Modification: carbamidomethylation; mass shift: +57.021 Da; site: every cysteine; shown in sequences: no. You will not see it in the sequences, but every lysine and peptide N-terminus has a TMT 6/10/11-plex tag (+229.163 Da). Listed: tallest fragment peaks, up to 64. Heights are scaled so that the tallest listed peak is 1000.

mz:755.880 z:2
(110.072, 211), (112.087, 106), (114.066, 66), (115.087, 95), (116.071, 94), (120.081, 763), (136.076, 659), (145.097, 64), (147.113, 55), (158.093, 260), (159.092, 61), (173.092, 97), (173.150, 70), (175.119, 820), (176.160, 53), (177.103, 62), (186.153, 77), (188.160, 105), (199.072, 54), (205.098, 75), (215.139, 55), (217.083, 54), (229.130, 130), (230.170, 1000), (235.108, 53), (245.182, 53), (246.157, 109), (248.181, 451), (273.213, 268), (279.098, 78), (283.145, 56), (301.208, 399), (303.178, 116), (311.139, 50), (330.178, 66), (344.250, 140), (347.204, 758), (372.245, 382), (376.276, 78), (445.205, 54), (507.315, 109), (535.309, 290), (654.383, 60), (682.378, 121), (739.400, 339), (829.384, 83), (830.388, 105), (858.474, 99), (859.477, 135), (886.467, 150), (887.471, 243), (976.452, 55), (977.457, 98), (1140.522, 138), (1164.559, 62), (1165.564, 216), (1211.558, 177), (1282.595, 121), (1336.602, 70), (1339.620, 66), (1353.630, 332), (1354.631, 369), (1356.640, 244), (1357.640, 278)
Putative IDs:
1) AAYFGFYDTAR (99%)
Elemental formula: C69[13C]4H100N15[15N]O19; Monoisotopic mass: 1509.7455 Da; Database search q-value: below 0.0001; Observed mass: 1509.745 Da; Residues the ladder does not order: Y7-D8
What each peak is:
230.170  whole tag
175.119  y1
120.081  imm F
347.204  y3
136.076  imm Y
301.208  b1
372.245  b2
739.400  b5
535.309  b3
273.213  a1
158.093  y1-NH3
886.467  b6
344.250  a2
229.130  y2-NH3
682.378  b4
507.315  a3
246.157  y2
112.087  imm R-NH3
858.474  a6
173.092  internal TA
829.384  y7
279.098  internal YD
205.098  internal FG
330.178  y3-NH3
145.097  internal TA-CO
1164.559  b8
177.103  internal FG-CO
654.383  a4
283.145  internal YF-CO
976.452  y8
199.072  internal DT-H2O
445.205  y4-NH3
217.083  internal DT
235.108  internal AY
311.139  internal YF

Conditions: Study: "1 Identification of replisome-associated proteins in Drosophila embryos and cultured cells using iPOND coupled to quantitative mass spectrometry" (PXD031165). The sample comes from Drosophila melanogaster. Sample details: extract: iPOND streptavidin pull-down of EdU-labelled nascent chromatin; multiplexed conditions: EdU pulse and thymidine chase replicates. For digestion, trypsin was used. Acquired with HCD fragmentation.